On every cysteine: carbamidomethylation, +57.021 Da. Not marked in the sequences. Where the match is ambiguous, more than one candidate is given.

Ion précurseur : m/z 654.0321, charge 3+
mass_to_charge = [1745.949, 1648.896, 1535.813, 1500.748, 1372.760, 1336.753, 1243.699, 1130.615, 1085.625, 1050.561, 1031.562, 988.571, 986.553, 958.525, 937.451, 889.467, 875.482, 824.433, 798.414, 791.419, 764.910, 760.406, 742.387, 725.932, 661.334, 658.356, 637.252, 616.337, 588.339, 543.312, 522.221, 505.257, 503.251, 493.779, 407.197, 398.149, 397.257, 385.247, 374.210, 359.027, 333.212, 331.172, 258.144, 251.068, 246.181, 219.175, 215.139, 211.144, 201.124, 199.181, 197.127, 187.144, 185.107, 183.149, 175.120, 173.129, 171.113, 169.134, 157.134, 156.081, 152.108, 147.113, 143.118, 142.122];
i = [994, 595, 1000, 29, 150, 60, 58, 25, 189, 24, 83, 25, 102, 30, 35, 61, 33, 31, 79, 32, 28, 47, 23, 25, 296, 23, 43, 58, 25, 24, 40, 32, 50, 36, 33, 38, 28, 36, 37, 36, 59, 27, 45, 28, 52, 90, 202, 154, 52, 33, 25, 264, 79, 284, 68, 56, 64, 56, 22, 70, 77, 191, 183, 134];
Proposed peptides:
- LTPLYELVK[+14.0157]EVPCASVK | 0.80
- LTPLYELVKE[+14.0157]VPCASVK | 0.10
The fragments leave the site open.
Protein: Complement component C7 (C7, P10643); Residues: 421-437; Organism: Homo sapiens; Observed mass: 1959.074 Da
Fragment ions, taking the likeliest candidate: y1 = 147.113; int(PL-CO) = 183.149; a2 = 187.144; b2-H2O = 197.127; int(PL) = 211.144; b2 = 215.139; y2 = 246.181; int(ASV) = 258.144; y6²⁺ = 331.172; y3 = 333.212; int(PLY) = 374.210; int(PLYE) = 503.251; b5 = 588.339; y16³⁺ = 616.337; y6 = 661.334; y7-H2O = 742.387; y7 = 760.406; y9 = 1031.562; y10 = 1130.615; y11 = 1243.699; y12 = 1372.760; y13 = 1535.813; y14 = 1648.896; y15 = 1745.949

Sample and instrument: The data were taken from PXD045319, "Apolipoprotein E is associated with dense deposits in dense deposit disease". Sample species: Homo sapiens. The sample: material: laser-microdissected glomeruli (FFPE kidney biopsy); clinical group: C3 glomerulonephritis. The protease here was trypsin.